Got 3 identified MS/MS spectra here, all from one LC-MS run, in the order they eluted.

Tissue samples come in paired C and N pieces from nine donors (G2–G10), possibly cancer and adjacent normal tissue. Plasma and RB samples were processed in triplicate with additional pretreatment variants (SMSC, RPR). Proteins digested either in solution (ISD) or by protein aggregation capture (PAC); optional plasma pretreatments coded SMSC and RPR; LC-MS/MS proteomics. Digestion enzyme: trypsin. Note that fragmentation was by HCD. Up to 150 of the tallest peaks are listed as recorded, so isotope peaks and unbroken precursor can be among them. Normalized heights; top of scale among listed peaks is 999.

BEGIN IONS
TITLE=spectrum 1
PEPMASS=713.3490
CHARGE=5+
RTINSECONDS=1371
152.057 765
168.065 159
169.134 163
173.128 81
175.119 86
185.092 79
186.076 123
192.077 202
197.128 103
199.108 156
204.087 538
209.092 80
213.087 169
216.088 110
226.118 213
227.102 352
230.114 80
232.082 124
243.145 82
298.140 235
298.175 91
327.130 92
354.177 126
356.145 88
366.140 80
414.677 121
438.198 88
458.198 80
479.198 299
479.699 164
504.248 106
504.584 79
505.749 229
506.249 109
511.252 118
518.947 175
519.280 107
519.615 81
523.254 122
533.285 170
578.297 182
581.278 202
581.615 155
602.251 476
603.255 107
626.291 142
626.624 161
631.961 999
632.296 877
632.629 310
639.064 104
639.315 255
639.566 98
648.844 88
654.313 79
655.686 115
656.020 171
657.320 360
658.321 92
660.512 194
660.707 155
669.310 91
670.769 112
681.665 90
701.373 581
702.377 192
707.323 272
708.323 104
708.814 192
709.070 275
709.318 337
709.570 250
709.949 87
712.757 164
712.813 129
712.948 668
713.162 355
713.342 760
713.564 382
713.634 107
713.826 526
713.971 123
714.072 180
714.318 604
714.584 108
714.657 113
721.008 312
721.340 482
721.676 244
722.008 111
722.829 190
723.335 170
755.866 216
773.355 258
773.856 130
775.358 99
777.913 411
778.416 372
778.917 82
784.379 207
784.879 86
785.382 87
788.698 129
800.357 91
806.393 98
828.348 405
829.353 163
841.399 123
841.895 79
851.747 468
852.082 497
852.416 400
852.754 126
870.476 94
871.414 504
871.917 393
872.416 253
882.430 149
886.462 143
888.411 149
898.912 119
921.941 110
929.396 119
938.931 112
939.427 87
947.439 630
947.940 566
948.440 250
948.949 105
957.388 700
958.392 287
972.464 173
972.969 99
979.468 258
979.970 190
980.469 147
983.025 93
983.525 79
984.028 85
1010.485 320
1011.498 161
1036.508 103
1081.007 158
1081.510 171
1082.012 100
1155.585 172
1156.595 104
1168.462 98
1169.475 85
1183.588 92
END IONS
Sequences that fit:
- KAQEEAPQQPEAAAAVTTPVTPAGHGHPEANSNEK	highly likely, 90%
Calculated mass: 3561.7084 Da
Matched intensity: 19%
Bonds covered: 11 of 34
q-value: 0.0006
Annotation: 888.411 -> y8 | 722.829 -> y14++ | 773.355 -> y15++ | 871.414 -> y17++ | 581.278 -> y17+++ | 921.941 -> y18++ | 972.464 -> y19++ | 681.665 -> y20+++ | 851.747 -> y26+++ | 657.320 -> b6 | 882.430 -> b8 | 1010.485 -> b9 | 505.749 -> b9++ | 654.313 -> b12++ | 230.114 -> y4-H2O++ | 639.315 -> b6-H2O | 709.949 -> precursor-NH3^5 | 506.249 -> b9++ iso1 | 581.615 -> y17+++ iso1 | 658.321 -> b6 iso1 | 723.335 -> y14++ iso1 | 773.856 -> y15++ iso1 | 852.082 -> y26+++ iso1 | 852.416 -> y26+++ iso2 | 852.754 -> y26+++ iso3 | 871.917 -> y17++ iso1 | 872.416 -> y17++ iso2 | 972.969 -> y19++ iso1

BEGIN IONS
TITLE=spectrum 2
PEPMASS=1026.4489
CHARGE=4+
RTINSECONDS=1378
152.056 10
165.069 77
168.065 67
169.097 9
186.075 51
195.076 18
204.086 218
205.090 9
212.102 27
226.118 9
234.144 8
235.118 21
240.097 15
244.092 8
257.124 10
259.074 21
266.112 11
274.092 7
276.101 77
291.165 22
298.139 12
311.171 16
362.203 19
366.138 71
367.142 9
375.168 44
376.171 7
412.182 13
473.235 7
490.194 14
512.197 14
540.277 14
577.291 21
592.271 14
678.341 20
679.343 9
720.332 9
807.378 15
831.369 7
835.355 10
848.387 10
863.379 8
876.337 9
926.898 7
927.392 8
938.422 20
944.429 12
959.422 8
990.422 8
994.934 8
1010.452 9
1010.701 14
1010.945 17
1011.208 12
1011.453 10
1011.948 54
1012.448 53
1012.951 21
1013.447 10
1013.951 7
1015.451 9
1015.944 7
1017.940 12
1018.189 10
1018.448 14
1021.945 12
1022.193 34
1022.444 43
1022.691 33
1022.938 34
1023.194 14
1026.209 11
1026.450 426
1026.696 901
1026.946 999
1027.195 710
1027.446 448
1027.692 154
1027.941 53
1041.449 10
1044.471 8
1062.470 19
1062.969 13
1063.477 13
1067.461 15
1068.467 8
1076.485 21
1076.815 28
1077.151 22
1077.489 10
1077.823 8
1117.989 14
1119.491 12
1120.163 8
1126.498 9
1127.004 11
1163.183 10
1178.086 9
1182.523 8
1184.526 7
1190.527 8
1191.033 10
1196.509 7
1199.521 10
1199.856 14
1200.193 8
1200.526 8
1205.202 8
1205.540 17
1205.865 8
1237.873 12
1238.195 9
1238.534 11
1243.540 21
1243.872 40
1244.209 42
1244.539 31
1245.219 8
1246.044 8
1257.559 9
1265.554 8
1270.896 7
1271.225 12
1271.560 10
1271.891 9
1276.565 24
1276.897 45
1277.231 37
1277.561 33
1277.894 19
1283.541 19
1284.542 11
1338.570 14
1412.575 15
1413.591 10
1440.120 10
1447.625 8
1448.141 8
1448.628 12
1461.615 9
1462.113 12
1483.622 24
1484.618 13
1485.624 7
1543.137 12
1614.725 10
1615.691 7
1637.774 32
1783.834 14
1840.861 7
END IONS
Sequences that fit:
- M[Oxidation]QVDQEEPHVEEQQQQTPAENKAESEEMETSQAGSK	almost certain, 99%
Calculated mass: 4101.7651 Da
Matched intensity: 71%
Bonds covered: 24 of 35
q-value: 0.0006
Annotation: 234.144 -> y2 | 291.165 -> y3 | 362.203 -> y4 | 577.291 -> y6 | 678.341 -> y7 | 807.378 -> y8 | 938.422 -> y9 | 1067.461 -> y10 | 1196.509 -> y11 | 1283.541 -> y12 | 1412.575 -> y13 | 1483.622 -> y14 | 863.379 -> y16++ | 1011.948 -> y19++ | 1062.470 -> y20++ | 1126.498 -> y21++ | 1190.527 -> y22++ | 1447.625 -> y26++ | 1076.485 -> y29+++ | 1119.491 -> y30+++ | 1205.202 -> y32+++ | 1243.540 -> y33+++ | 1276.565 -> y34+++ | 276.101 -> b2 | 375.168 -> b3 | 490.194 -> b4 | 876.337 -> b7 | 1338.570 -> b11 | 990.422 -> b16++ | 473.235 -> y5-NH3 | 1117.989 -> y21-NH3++ | 1246.044 -> y23-NH3++ | 212.102 -> b2-CH4SO | 259.074 -> b2-NH3 | 311.171 -> b3-CH4SO | 1010.452 -> precursor-CH4SO++++ | 1021.945 -> precursor-H2O++++ | 1022.193 -> precursor-NH3++++ | 1026.450 -> precursor++++ | 257.124 -> internal QAG | 298.139 -> internal PAE | 412.182 -> internal PAEN | 540.277 -> internal PAENK | 592.271 -> internal PHVEE | 720.332 -> internal PHVEEQ | 376.171 -> b3 iso1 | 679.343 -> y7 iso1 | 1010.701 -> precursor-CH4SO++++ iso1 | 1010.945 -> precursor-CH4SO++++ iso2 | 1012.448 -> y19++ iso1 | 1012.951 -> y19++ iso2 | 1013.447 -> y19++ iso3 | 1022.444 -> precursor-NH3++++ iso1 | 1022.691 -> precursor-NH3++++ iso2 | 1022.938 -> precursor-NH3++++ iso3 | 1026.696 -> precursor++++ iso1 | 1026.946 -> precursor++++ iso2 | 1027.195 -> precursor++++ iso3 | 1062.969 -> y20++ iso1 | 1063.477 -> y20++ iso2 | 1068.467 -> y10 iso1 | 1076.815 -> y29+++ iso1 | 1077.151 -> y29+++ iso2 | 1077.489 -> y29+++ iso3 | 1127.004 -> y21++ iso1 | 1191.033 -> y22++ iso1 | 1205.540 -> y32+++ iso1 | 1205.865 -> y32+++ iso2 | 1243.872 -> y33+++ iso1 | 1244.209 -> y33+++ iso2 | 1244.539 -> y33+++ iso3 | 1276.897 -> y34+++ iso1 | 1277.231 -> y34+++ iso2 | 1277.561 -> y34+++ iso3 | 1284.542 -> y12 iso1 | 1484.618 -> y14 iso1 | 1485.624 -> y14 iso2

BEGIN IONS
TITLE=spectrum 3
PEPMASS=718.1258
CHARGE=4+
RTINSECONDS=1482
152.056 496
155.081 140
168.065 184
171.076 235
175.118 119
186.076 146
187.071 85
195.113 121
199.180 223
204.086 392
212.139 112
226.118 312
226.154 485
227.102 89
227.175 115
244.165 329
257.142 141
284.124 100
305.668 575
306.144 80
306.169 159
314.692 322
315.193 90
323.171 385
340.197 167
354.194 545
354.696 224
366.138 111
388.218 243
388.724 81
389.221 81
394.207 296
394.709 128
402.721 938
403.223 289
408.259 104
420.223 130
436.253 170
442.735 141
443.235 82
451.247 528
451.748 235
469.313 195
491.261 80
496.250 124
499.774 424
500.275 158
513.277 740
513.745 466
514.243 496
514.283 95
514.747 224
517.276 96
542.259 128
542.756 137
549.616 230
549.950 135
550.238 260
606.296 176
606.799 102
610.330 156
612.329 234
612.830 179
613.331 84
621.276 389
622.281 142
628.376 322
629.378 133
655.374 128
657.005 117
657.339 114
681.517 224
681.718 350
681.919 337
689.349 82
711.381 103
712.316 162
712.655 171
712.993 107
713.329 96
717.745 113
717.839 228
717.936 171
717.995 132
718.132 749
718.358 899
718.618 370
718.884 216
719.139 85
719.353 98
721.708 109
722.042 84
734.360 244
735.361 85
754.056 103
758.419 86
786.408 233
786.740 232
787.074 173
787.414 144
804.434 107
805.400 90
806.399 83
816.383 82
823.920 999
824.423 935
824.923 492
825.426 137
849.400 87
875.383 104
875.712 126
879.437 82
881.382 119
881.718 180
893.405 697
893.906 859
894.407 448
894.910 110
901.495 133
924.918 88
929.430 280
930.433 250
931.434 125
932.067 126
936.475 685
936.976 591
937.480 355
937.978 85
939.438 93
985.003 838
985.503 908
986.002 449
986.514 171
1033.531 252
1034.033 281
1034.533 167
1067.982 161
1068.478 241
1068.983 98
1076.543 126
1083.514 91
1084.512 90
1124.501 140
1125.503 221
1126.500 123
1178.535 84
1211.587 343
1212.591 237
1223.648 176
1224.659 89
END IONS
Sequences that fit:
- KQQQPPPPPPQPPQIPEGSADGEPKPK	almost certain, 99%
Calculated mass: 2868.4770 Da
Matched intensity: 54%
Bonds covered: 11 of 26
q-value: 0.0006
Annotation: 244.165 -> y2 | 469.313 -> y4 | 655.374 -> y6 | 1211.587 -> y12 | 606.296 -> y12++ | 823.920 -> y16++ | 549.616 -> y16+++ | 936.475 -> y18++ | 985.003 -> y19++ | 657.005 -> y19+++ | 1033.531 -> y20++ | 689.349 -> y20+++ | 721.708 -> y21+++ | 754.056 -> y22+++ | 786.408 -> y23+++ | 513.277 -> b4 | 257.142 -> b4++ | 610.330 -> b5 | 305.668 -> b5++ | 354.194 -> b6++ | 804.434 -> b7 | 402.721 -> b7++ | 901.495 -> b8 | 451.247 -> b8++ | 499.774 -> b9++ | 1223.648 -> b11 | 612.329 -> b11++ | 226.154 -> y2-H2O | 879.437 -> y17-NH3++ | 496.250 -> b4-NH3 | 394.207 -> b7-NH3++ | 442.735 -> b8-NH3++ | 491.261 -> b9-NH3++ | 187.071 -> internal EG | 195.113 -> internal PP | 226.118 -> internal QP | 227.102 -> internal PE | 284.124 -> internal PEG | 323.171 -> internal QPP | 420.223 -> internal QPPP | 436.253 -> internal PPQI | 517.276 -> internal PPPPQ | 306.169 -> b5++ iso1 | 354.696 -> b6++ iso1 | 394.709 -> b7-NH3++ iso1 | 403.223 -> b7++ iso1 | 443.235 -> b8-NH3++ iso1 | 451.748 -> b8++ iso1 | 500.275 -> b9++ iso1 | 514.283 -> b4 iso1 | 549.950 -> y16+++ iso1 | 606.799 -> y12++ iso1 | 612.830 -> b11++ iso1 | 613.331 -> b11++ iso2 | 657.339 -> y19+++ iso1 | 722.042 -> y21+++ iso1 | 786.740 -> y23+++ iso1 | 787.074 -> y23+++ iso2 | 787.414 -> y23+++ iso3 | 824.423 -> y16++ iso1 | 824.923 -> y16++ iso2 | 825.426 -> y16++ iso3 | 936.976 -> y18++ iso1 | 937.480 -> y18++ iso2 | 937.978 -> y18++ iso3 | 985.503 -> y19++ iso1 | 986.002 -> y19++ iso2 | 1034.033 -> y20++ iso1 | 1034.533 -> y20++ iso2 | 1212.591 -> y12 iso1 | 1224.659 -> b11 iso1